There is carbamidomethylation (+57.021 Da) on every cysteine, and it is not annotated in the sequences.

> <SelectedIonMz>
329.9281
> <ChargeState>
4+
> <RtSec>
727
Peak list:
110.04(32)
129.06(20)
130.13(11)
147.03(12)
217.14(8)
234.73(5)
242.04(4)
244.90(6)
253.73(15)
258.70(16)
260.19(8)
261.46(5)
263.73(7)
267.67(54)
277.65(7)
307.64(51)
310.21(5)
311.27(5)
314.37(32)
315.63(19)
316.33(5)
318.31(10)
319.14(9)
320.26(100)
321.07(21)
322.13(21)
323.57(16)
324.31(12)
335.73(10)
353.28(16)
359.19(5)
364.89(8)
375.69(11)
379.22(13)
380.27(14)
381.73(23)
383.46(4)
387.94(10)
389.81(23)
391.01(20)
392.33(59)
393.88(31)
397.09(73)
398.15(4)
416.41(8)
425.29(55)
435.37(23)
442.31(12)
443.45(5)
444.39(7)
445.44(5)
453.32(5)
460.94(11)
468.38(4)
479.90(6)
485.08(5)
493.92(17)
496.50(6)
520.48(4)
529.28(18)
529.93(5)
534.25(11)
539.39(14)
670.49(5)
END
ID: HSTAHLMAHAIK
Reliability: 0.99
PTMs: none | Chemical formula: C57H93N19O15S | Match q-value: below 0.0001 | Protein: Threonine--tRNA ligase (thrS, A6QHL6) | Species: Staphylococcus aureus | Order not shown by the fragments: S2-T3
Ions assigned:
397.09,b4
392.33,y7^2
425.29,b8^2
267.67,b5^2
307.64,y8^3
110.04,immonium H
393.88,y11^3
389.81,b7^2
129.06,y1-H2O
529.28,b10^2
493.92,b9^2
539.39,y5
379.22,b4-H2O
147.03,y1
324.31,b6^2
534.25,b5
460.94,y8^2
335.73,y6^2
260.19,y2
496.50,y9^2
670.49,y6
398.15,b4 M+1
468.38,y4

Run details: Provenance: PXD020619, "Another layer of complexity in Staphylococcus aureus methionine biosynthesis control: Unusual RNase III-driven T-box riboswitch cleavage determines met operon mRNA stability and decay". Species sampled: Staphylococcus aureus subsp. aureus str. Newman. Recorded for this sample: strain: Newman; material: cells; medium: chemically defined medium without methionine; treatment: methionine addition after methionine deprivation; dose: 10 mM methionine; time: 240 min after methionine addition; method: Orbitrap Elite, label-free. Enzymatic digestion was performed using trypsin. The experiment used CID for fragmentation. Expect fragment mass errors of up to 0.5 m/z.